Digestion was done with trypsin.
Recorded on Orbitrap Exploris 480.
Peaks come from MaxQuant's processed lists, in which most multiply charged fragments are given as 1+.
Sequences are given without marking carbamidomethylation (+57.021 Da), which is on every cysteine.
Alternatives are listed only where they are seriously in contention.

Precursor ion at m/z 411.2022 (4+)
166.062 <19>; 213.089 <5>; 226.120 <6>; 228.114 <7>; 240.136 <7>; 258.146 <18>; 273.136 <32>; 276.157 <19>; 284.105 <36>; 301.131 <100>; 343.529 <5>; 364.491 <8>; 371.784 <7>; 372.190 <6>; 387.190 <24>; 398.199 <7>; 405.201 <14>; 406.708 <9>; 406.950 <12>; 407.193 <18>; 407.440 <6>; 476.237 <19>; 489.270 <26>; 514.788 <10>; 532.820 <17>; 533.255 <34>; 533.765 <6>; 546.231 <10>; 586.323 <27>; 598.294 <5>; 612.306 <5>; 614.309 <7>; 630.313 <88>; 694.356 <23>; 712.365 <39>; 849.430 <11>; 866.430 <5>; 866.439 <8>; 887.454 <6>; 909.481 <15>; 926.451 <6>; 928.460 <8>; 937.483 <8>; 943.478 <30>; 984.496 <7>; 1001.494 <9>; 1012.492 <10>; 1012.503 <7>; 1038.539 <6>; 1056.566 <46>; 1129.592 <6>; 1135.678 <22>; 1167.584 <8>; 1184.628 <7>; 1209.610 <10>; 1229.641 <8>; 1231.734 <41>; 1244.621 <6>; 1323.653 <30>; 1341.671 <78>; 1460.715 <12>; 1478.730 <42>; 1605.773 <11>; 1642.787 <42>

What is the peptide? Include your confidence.
YHPDKNKEPGAEEK
Conf.: 99%

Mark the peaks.
213.089 -> int PD, 226.120 -> int PGA, 258.146 -> y2-H2O+, 273.136 -> a2+, 276.157 -> y2+, 301.131 -> b2+, 372.190 -> int NKE, 387.190 -> y3-H2O+, 405.201 -> y3+, 406.950 -> precursor-NH3++++, 476.237 -> y4+, 533.255 -> y5+, 612.306 -> y6-H2O+, 630.313 -> y6+, 712.365 -> int PDKNKE, 887.454 -> y8+, 984.496 -> a8+, 1001.494 -> y9+, 1012.492 -> b8+, 1129.592 -> y10+, 1244.621 -> y11+, 1323.653 -> y12-H2O+, 1341.671 -> y12+, 1460.715 -> y13-H2O+, 1478.730 -> y13+

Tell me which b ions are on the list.
b2 and b8.

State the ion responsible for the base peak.
m/z 301.131 = b2+; the first 2 residues (YH), charge 1+.